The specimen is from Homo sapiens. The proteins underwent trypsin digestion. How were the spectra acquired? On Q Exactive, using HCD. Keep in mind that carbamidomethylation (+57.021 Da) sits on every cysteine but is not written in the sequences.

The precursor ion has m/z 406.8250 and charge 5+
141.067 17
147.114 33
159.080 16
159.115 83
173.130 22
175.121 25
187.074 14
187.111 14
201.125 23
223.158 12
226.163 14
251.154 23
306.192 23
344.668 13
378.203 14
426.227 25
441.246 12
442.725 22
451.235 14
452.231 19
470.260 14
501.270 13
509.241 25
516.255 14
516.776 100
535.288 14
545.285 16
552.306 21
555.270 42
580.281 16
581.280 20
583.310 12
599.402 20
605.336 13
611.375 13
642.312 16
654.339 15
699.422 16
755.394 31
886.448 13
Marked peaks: 147.114 y1, 223.158 a2, 251.154 b2, 470.260 y12+++, 509.241 b4, 699.422 y6
Match: HLEELDKSHLEGELRPK (confidence 90%)
Precursor error: +14.4 ppm | Cleavages seen: 5 of 16 | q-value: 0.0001 | From protein: Nuclear receptor corepressor 2 (NCOR2, Q9Y618) | Protein's organism: Homo sapiens | Observed mass: 2029.089 Da